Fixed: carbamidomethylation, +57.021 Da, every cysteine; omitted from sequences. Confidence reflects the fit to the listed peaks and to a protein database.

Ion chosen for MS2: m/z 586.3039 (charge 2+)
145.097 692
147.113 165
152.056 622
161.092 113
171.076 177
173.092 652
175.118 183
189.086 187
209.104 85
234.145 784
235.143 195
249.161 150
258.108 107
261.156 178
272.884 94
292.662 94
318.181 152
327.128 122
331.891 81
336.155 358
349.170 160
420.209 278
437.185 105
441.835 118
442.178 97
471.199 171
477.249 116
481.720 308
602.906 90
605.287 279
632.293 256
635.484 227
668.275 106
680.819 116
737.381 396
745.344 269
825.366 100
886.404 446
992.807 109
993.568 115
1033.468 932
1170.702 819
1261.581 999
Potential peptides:
#1 TAYVAFVAN(+0.98)SK: 0.99
Elemental formula: C54H82N12O17
Theoretical neutral mass: 1170.5921 Da
Precursor mass error: +1.0 ppm
Share of listed intensity explained: 31%
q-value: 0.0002
Protein match: Nucleolar complex protein 2 homolog (pro-2, O17580)
Location: 335-345
Species: Caenorhabditis elegans
Measured neutral mass: 1170.593 Da
Order taken from the database: T1-A2, A5-V7
Annotation:
145.097 692 a2
147.113 165 y1
152.056 622 unknown
161.092 113 unknown
171.076 177 unknown
173.092 652 b2
175.118 183 unknown
189.086 187 unknown
209.104 85 unknown
234.145 784 y2
235.143 195 unknown
249.161 150 unknown
258.108 107 unknown
261.156 178 unknown
272.884 94 unknown
292.662 94 unknown
318.181 152 int VAF
327.128 122 unknown
331.891 81 unknown
336.155 358 b3
349.170 160 y3
420.209 278 y4
437.185 105 unknown
441.835 118 unknown
442.178 97 unknown
471.199 171 unknown
477.249 116 unknown
481.720 308 unknown
602.906 90 unknown
605.287 279 unknown
632.293 256 unknown
635.484 227 unknown
668.275 106 unknown
680.819 116 unknown
737.381 396 y7
745.344 269 unknown
825.366 100 unknown
886.404 446 unknown
992.807 109 unknown
993.568 115 unknown
1033.468 932 unknown
1170.702 819 unknown
1261.581 999 unknown

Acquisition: Organism(s): Caenorhabditis elegans. Experimental condition: material: whole worm lysate, RNA bait pulldown; time: gravid adult; medium: NGM plates with E. coli HB101. enzyme=trypsin. The experiment used Q Exactive as its mass spectrometer. Fragments with a clear isotope pattern were recalculated as singly charged ions.